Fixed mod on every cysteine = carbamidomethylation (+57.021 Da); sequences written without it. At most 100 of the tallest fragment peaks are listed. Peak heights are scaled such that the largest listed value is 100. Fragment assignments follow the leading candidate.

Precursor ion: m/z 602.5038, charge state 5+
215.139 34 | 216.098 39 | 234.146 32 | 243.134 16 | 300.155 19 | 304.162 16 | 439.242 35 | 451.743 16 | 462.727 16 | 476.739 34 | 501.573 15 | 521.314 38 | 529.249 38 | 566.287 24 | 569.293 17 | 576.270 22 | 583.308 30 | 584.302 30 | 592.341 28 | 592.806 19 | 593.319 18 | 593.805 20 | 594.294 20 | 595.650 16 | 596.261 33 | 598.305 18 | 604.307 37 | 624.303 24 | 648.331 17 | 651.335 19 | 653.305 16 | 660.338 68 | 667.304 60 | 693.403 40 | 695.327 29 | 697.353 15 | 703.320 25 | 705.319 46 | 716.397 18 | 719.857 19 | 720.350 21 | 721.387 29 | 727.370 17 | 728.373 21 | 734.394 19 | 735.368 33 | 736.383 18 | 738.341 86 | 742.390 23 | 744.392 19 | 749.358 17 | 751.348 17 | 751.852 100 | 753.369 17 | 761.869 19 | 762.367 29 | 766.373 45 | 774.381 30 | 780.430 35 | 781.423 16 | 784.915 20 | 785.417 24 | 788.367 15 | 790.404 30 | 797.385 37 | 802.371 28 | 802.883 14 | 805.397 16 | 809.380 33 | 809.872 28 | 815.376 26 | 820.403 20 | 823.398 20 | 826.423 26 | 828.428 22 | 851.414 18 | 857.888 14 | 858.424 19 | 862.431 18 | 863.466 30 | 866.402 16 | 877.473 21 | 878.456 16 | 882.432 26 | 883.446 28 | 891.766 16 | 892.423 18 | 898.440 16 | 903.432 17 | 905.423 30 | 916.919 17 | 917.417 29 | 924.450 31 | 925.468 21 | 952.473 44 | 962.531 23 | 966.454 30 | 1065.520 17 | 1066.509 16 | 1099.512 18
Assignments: 521.31: y4; 592.34: y5 +A; 693.40: y6 +T; 780.43: y7 +S; 877.47: y8 +P; 439.24: y8 2+; 727.37: b7; 784.92: b14 2+; 1066.51: b19 2+; 593.81: b11-H2O 2+; 594.29: b11-NH3 2+; 898.44: b16-NH3 2+; 785.42: b14 2+ iso1
Sequences that fit:
1. VTVTNPDTGRYVHKDETMSPSTAFQVK	very likely, 90%
Modified residues: none | Elemental formula: C130H206N36O44S | Monoisotopic mass: 3007.4709 Da | Mass error: +3.9 ppm | Matched intensity: 13% | Cleavages seen: 7 of 26 | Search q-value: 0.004 | Protein match: Contactin-1 (CNTN1, Q12860) | Species: Homo sapiens | Observed mass: 3007.483 Da | Residues whose order the peaks leave open: V1-D7, T8-K14, D15-S19, F24-K27

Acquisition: The study's record names Homo sapiens and Mus musculus. PSD fractionation (sucrose/Triton/deoxycholate) or antibody immunoprecipitation from cortex lysate; SDS-PAGE, gel slices trypsin-digested, peptides extracted, stage-tip desalting; nanoLC (EASY-nLC1200) on Q Exactive Plus Orbitrap. Conditions of this sample: strain: hiPSC-derived induced neurons; material: induced neurons; time: 3 weeks; extract: postsynaptic density fraction. The protease used was trypsin. The technique used to fragment the peptides was HCD.